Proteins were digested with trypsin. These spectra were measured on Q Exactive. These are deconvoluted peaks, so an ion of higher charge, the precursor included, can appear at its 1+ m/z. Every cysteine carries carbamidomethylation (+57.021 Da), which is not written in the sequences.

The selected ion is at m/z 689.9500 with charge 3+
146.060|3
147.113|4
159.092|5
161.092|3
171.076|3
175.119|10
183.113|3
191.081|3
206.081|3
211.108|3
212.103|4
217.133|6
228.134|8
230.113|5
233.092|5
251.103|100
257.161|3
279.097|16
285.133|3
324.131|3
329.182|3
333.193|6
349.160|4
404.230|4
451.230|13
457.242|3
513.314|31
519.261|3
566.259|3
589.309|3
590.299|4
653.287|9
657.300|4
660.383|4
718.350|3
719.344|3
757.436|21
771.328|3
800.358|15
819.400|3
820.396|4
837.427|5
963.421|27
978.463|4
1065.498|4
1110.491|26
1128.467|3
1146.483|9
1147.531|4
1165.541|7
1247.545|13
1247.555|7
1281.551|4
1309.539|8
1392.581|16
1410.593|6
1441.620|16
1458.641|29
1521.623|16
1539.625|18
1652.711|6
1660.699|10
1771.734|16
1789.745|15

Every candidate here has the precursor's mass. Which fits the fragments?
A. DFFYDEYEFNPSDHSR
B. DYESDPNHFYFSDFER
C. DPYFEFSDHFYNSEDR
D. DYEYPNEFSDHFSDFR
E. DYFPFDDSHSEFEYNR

B = DYESDPNHFYFSDFER. b and y ions with a match: 1 for A, 12 for B, 1 for C, 4 for D and 3 for E.

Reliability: 99%
Peak assignments: 175.119 (y1) | 212.103 (internal-PN) | 251.103 (a2) | 279.097 (b2) | 285.133 (internal-HF) | 349.160 (internal-PNH) | 451.230 (y3) | 566.259 (y4) | 653.287 (y5) | 800.358 (y6) | 963.421 (y7) | 1110.491 (y8) | 1247.545 (y9) | 1441.620 (y11-NH3) | 1458.641 (y11) | 1660.699 (y13) | 1771.734 (y14-H2O) | 1789.745 (y14)